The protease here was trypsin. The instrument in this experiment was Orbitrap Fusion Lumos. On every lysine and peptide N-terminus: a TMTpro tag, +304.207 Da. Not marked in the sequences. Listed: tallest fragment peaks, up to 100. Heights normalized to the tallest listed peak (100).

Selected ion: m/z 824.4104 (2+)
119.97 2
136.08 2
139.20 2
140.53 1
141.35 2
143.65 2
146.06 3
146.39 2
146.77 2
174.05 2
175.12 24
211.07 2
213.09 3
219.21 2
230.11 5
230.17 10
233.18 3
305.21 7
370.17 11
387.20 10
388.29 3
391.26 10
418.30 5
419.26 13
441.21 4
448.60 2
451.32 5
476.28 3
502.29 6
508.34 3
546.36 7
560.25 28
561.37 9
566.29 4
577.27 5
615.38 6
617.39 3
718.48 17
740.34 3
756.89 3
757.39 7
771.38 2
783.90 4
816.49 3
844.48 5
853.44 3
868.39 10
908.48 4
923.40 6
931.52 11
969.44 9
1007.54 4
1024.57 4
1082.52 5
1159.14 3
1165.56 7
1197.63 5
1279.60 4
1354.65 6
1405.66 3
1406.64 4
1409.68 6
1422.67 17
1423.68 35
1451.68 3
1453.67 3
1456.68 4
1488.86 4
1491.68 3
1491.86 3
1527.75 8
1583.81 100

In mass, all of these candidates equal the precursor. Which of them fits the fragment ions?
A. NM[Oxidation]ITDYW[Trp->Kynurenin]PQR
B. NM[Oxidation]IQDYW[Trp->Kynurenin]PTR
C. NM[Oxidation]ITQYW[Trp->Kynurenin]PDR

Select C (NM[Oxidation]ITQYW[Trp->Kynurenin]PDR).

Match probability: 90%
Labelled peaks: 175.12 [y1], 387.20 [y3], 577.27 [y4], 868.39 [y6], 969.44 [y7], 1082.52 [y8], 419.26 [b1], 566.29 [b2], 908.48 [b5], 370.17 [y3-NH3], 560.25 [y4-NH3], 1165.56 [y9-CH4SO], 502.29 [b2-CH4SO], 615.38 [b3-CH4SO], 844.48 [b5-CH4SO], 1007.54 [b6-CH4SO], 1197.63 [b7-CH4SO], 1456.68 [b9-NH3], 391.26 [a1], 136.08 [Y immonium], 305.21 [intact tag]